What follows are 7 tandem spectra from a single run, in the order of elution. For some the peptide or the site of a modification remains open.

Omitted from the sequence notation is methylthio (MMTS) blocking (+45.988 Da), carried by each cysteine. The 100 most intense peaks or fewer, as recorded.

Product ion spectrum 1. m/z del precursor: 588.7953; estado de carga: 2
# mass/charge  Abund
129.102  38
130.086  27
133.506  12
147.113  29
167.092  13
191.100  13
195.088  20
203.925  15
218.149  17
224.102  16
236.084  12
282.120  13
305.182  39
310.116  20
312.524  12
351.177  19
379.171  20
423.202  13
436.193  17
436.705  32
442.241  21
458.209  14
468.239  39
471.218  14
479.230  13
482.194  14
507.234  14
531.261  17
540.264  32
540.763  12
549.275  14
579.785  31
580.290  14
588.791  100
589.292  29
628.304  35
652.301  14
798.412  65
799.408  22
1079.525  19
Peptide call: PSGHGIGEHSAK
Conf.: 90%
Chemical formula: C49H77N17O17
Backbone bonds with an ion: 9 of 11
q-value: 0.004
Peptide ends: one end was not made by the enzyme
What each peak is: y(1) (147.113); y(2) (218.149); y(3) (305.182); y(4) (442.241); y(6) (628.304); y(8) (798.412); y(9)++ (468.239); y(11) (1079.525); y(11)++ (540.264); b(4) (379.171); b(5) (436.193); b(6) (549.275); b(9)++ (436.705); y(1)-H2O (129.102); y(1)-NH3 (130.086); b(3)-H2O (224.102); b(6)-H2O (531.261); b(10)-H2O++ (471.218); a(4) (351.177); precursor-H2O++ (579.785); precursor++ (588.791); int GH-CO (167.092); int GH (195.088); int SGH (282.120); y(11)++ 13C (540.763); precursor-H2O++ 13C (580.290); precursor++ 13C (589.292); y(8) 13C (799.408)

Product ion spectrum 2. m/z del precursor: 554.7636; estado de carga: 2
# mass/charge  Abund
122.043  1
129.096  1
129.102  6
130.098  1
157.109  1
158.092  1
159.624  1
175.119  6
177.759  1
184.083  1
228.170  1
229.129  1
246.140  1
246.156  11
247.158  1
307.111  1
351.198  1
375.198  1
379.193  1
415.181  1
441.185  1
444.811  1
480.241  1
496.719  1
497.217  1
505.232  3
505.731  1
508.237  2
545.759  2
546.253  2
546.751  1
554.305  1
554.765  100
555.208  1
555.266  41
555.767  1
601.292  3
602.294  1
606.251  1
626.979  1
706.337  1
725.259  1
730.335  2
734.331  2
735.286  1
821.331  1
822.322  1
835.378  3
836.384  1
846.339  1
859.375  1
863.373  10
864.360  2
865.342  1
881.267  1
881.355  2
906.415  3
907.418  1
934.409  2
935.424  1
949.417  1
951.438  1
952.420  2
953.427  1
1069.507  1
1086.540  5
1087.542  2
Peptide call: VKEEPEEAR with a sodium ion in place of a proton (+21.982 Da) (unlocalised)
Conf.: 90%
Protein's organism: Marchantia polymorpha
What each peak is: y(1) (175.119); y(2) (246.156); y(3) (375.198); y(5) (601.292); y(6) (730.335); y(7) (881.355); y(7)++ (441.185); y(8)++ (505.232); b(2) (228.170); b(3) (379.193); b(4) (508.237); b(6) (734.331); b(7) (863.373); b(8) (934.409); y(1)-H2O (157.109); y(1)-NH3 (158.092); y(2)-NH3 (229.129); y(8)-NH3++ (496.719); b(7)-NH3 (846.339); a(3) (351.198); a(4) (480.241); a(6) (706.337); a(7) (835.378); a(8) (906.415); precursor-H2O++ (545.759); precursor-NH3++ (546.253); precursor++ (554.765); y(2) 13C (247.158); y(8)-NH3++ 13C (497.217); y(8)++ 13C (505.731); precursor-NH3++ 13C (546.751); precursor++ 13C (555.266); precursor++ 13C2 (555.767); y(5) 13C (602.294); a(7) 13C (836.384); a(8) 13C (907.418)

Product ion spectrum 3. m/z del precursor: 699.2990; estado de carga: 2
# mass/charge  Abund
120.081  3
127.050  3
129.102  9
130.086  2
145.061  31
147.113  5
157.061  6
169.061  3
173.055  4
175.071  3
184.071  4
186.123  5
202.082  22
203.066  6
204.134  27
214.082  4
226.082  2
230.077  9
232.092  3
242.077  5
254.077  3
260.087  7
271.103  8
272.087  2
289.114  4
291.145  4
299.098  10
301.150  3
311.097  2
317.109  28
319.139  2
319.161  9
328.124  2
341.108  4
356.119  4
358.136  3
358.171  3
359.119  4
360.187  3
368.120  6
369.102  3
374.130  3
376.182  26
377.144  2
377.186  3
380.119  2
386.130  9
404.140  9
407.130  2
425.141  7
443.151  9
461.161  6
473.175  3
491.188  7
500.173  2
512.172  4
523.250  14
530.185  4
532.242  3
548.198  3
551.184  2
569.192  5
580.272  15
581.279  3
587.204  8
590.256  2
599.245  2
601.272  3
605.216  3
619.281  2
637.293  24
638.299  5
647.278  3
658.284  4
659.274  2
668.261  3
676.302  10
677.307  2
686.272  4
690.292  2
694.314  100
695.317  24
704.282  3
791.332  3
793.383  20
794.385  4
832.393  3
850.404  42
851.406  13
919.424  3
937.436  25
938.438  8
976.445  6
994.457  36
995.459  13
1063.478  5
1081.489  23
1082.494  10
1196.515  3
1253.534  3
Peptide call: SGGDSGSGVGGGFGDGK
Conf.: 99%
Chemical formula: C55H84N18O25
Backbone bonds with an ion: 15 of 16
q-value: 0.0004
Protein's organism: Marchantia polymorpha
Peptide ends: one end was not made by the enzyme
What each peak is: y(1) (147.113); y(2) (204.134); y(3) (319.161); y(4) (376.182); y(5) (523.250); y(6) (580.272); y(7) (637.293); y(8) (694.314); y(9) (793.383); y(10) (850.404); y(11) (937.436); y(12) (994.457); y(13) (1081.489); y(14) (1196.515); y(15) (1253.534); b(2) (145.061); b(3) (202.082); b(4) (317.109); b(5) (404.140); b(6) (461.161); b(7) (548.198); b(8) (605.216); b(9) (704.282); y(1)-H2O (129.102); y(1)-NH3 (130.086); y(2)-H2O (186.123); y(3)-H2O (301.150); y(4)-H2O (358.171); y(7)-H2O (619.281); y(8)-H2O (676.302); y(10)-H2O (832.393); y(11)-H2O (919.424); y(12)-H2O (976.445); y(13)-H2O (1063.478); y(13)-H2O++ (532.242); b(2)-H2O (127.050); b(3)-H2O (184.071); b(4)-H2O (299.098); b(5)-H2O (386.130); b(6)-H2O (443.151); b(7)-H2O (530.185); b(8)-H2O (587.204); b(9)-H2O (686.272); a(4) (289.114); precursor-H2O++ (690.292); int GD (173.055); int DS-CO (175.071); int DS (203.066); int SGS-H2O (214.082); int GGD (230.077); int SGS (232.092); int GDS-H2O (242.077); int GDS (260.087); int GGGF (319.139); int GFGD (377.144); Imm-F (120.081); y(4) 13C (377.186); y(6) 13C (581.279); y(7) 13C (638.299); y(8)-H2O 13C (677.307); y(8) 13C (695.317); y(9) 13C (794.385); y(10) 13C (851.406); y(11) 13C (938.438); y(12) 13C (995.459); y(13) 13C (1082.494)

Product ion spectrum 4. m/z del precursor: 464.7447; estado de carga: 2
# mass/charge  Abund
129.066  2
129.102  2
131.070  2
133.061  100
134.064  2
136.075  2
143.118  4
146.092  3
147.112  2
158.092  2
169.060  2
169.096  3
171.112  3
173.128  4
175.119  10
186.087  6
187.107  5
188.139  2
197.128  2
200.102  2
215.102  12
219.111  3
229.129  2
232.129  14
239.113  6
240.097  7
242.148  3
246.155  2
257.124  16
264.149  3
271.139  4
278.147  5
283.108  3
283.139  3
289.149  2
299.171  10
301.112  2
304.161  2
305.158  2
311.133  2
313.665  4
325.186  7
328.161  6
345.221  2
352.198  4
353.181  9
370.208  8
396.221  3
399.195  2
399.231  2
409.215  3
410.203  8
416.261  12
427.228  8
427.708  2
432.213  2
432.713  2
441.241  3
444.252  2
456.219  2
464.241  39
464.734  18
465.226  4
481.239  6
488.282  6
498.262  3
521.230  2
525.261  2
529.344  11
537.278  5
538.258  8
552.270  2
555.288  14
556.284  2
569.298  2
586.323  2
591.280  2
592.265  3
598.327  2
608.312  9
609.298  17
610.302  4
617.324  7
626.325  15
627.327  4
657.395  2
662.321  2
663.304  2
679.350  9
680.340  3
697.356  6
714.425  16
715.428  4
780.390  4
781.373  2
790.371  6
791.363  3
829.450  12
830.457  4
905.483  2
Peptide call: QQIGQAAVN
Conf.: 99%
Chemical formula: C38H65N13O14
Backbone bonds with an ion: 7 of 8
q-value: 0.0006
Protein's organism: Marchantia polymorpha
Peptide ends: one end was not made by the enzyme
What each peak is: y(1) (133.061); y(2) (232.129); b(2) (257.124); b(3) (370.208); b(4) (427.228); b(5) (555.288); b(6) (626.325); b(7) (697.356); y(2)-NH3 (215.102); b(2)-H2O (239.113); b(2)-NH3 (240.097); b(3)-H2O (352.198); b(3)-NH3 (353.181); b(4)-H2O (409.215); b(4)-NH3 (410.203); b(5)-H2O (537.278); b(5)-NH3 (538.258); b(6)-H2O (608.312); b(6)-NH3 (609.298); b(7)-H2O (679.350); b(7)-NH3 (680.340); a(2) (229.129); a(4) (399.231); a(6) (598.327); int IG-CO (143.118); int GQ-CO (158.092); int IG (171.112); int GQ (186.087); int QA (200.102); int QI (242.148); int QAA (271.139); int QIG (299.171); int GQAA (328.161); y(1) 13C (134.064); b(6)-NH3 13C (610.302); b(6) 13C (627.327)

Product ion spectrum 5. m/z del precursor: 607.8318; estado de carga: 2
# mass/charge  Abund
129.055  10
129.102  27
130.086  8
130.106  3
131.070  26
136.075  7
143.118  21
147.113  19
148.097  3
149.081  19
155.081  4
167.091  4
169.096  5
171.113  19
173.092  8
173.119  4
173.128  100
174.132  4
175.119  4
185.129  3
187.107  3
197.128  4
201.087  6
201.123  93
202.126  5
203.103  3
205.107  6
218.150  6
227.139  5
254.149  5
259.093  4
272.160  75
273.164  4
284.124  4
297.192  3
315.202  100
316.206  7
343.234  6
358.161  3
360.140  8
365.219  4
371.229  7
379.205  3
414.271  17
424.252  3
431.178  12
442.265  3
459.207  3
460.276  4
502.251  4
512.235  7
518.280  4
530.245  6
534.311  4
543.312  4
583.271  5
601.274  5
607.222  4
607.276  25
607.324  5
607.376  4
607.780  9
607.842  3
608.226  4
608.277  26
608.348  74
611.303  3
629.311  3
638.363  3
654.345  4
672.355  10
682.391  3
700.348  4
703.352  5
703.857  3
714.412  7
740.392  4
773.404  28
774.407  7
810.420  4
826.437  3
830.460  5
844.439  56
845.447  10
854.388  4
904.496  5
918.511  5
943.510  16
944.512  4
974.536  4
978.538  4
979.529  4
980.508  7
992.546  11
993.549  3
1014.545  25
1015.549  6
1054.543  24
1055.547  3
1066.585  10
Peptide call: SLAVATQ[Deamidated]EVPAK
Conf.: 99%
Chemical formula: C53H91N13O19
Backbone bonds with an ion: 10 of 11
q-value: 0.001
Protein's organism: Marchantia polymorpha
What each peak is: y(1) (147.113); y(2) (218.150); y(3) (315.202); y(4) (414.271); y(7) (773.404); y(8) (844.439); y(9) (943.510); y(10) (1014.545); b(2) (201.123); b(3) (272.160); b(4) (371.229); b(5) (442.265); b(6) (543.312); b(7) (672.355); y(1)-H2O (129.102); y(1)-NH3 (130.086); y(3)-H2O (297.192); y(8)-H2O (826.437); b(3)-H2O (254.149); b(5)-H2O (424.252); b(7)-H2O (654.345); a(2) (173.128); a(4) (343.234); int AV-CO (143.118); int AT-H2O (155.081); int PA (169.096); int AV (171.113); int AT (173.092); int LA (185.129); int VP (197.128); int Q[Deamidated]E (259.093); int Q[Deamidated]EV (358.161); int TQ[Deamidated]E (360.140); int ATQ[Deamidated]E (431.178); int TQ[Deamidated]EV (459.207); y(1)-H2O 13C (130.106); a(2) 13C (174.132); b(2) 13C (202.126); b(3) 13C (273.164); y(3) 13C (316.206); y(7) 13C (774.407); y(8) 13C (845.447); y(9) 13C (944.512); y(10) 13C (1015.549)

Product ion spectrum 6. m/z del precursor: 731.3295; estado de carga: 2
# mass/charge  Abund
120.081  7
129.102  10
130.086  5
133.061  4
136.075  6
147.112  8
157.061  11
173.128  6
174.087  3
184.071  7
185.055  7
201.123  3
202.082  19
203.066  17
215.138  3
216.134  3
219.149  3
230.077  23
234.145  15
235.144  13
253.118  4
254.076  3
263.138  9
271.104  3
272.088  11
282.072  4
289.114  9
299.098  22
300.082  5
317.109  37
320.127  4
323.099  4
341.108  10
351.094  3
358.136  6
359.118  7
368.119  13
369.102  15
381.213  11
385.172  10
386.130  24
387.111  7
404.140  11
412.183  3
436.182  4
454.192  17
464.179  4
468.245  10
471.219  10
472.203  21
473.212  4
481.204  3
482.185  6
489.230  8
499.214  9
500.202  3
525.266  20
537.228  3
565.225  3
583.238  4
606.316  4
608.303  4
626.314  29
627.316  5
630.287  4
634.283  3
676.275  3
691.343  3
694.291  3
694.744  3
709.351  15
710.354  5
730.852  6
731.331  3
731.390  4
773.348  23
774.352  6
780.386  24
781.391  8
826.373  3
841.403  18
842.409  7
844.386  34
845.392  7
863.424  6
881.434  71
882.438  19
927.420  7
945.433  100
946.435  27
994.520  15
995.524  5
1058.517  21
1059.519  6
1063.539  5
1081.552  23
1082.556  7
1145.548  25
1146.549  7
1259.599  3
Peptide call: SN[Deamidated]NSITAM[Oxidation]TGSFSK
Conf.: 75%
Not ruled out: SNN[Deamidated]SITAM[Oxidation]TGSFSK (20%)
Protein's organism: Marchantia polymorpha
What each peak is, assuming the first: y(1) (147.112); y(2) (234.145); y(3) (381.213); y(4) (468.245); y(5) (525.266); y(6) (626.314); y(7) (773.348); y(8) (844.386); y(9) (945.433); y(10) (1058.517); y(11) (1145.548); y(12) (1259.599); b(2) (203.066); b(3) (317.109); b(4) (404.140); y(1)-H2O (129.102); y(1)-NH3 (130.086); y(2)-H2O (216.134); y(6)-H2O (608.303); y(7)-CH4SO (709.351); y(8)-CH4SO (780.386); y(8)-H2O (826.373); y(9)-CH4SO (881.434); y(9)-H2O (927.420); y(10)-CH4SO (994.520); y(11)-CH4SO (1081.552); b(2)-H2O (185.055); b(3)-H2O (299.098); b(3)-NH3 (300.082); b(4)-H2O (386.130); b(4)-NH3 (387.111); b(5)-H2O (499.214); b(5)-NH3 (500.202); a(3) (289.114); precursor++ (731.331); int SI-CO (173.128); int NS-CO (174.087); int NS-H2O (184.071); int SI (201.123); int NS (202.082); int IT (215.138); int N[Deamidated]N (230.077); int TAM[Oxidation] (320.127); Imm-F (120.081); y(6) 13C (627.316); y(7)-CH4SO 13C (710.354); y(7) 13C (774.352); y(8)-CH4SO 13C (781.391); y(8) 13C (845.392); y(9)-CH4SO 13C (882.438); y(9) 13C (946.435); y(10)-CH4SO 13C (995.524); y(10) 13C (1059.519); y(11)-CH4SO 13C (1082.556); y(11) 13C (1146.549)

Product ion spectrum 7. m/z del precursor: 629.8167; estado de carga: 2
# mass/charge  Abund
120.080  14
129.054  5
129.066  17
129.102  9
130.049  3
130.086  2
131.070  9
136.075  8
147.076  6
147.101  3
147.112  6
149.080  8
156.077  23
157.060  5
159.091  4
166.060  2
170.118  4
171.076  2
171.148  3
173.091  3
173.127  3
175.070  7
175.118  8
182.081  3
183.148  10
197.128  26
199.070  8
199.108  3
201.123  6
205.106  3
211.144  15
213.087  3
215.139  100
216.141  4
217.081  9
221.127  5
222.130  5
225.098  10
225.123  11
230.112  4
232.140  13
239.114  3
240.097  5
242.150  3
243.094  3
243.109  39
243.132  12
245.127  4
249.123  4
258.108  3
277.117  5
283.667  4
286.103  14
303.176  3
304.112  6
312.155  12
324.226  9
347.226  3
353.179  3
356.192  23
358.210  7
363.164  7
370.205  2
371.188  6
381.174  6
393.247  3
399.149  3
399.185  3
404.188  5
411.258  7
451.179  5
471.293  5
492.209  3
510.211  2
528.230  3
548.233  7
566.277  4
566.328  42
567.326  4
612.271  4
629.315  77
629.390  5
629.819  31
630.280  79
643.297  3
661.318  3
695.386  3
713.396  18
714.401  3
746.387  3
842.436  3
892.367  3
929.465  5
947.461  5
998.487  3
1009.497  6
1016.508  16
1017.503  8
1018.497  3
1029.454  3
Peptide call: EISSEFPIISH
Conf.: 99%
Chemical formula: C57H87N13O19
Backbone bonds with an ion: 8 of 10
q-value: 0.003
Peptide ends: one end was not made by the enzyme
What each peak is: y(1) (156.077); y(2) (243.109); y(3) (356.192); y(5) (566.328); y(5)++ (283.667); y(6) (713.396); y(7) (842.436); y(8) (929.465); y(9) (1016.508); b(2) (243.132); y(2)-H2O (225.098); y(6)-H2O (695.386); y(9)-H2O (998.487); b(2)-H2O (225.123); b(3)-H2O (312.155); b(4)-H2O (399.185); b(5)-H2O (528.230); a(2) (215.139); precursor++ (629.819); int SS-CO (147.076); int SS-H2O (157.060); int IS-CO (173.127); int SS (175.070); int PI-CO (183.148); int SE-H2O (199.070); int IS (201.123); int PI (211.144); int SE (217.081); int FP (245.127); int EF-CO (249.123); int EF (277.117); int SSE-H2O (286.103); int SSE (304.112); int PII (324.226); int FPI (358.210); int PIIS (411.258); int SSEF (451.179); int FPII (471.293); Imm-F (120.080); a(2) 13C (216.141); y(6) 13C (714.401); y(9) 13C (1017.503)

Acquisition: Species: Marchantia polymorpha. Enzyme: trypsin. MS2 spectra: HCD, acquired on Orbitrap Exploris 480.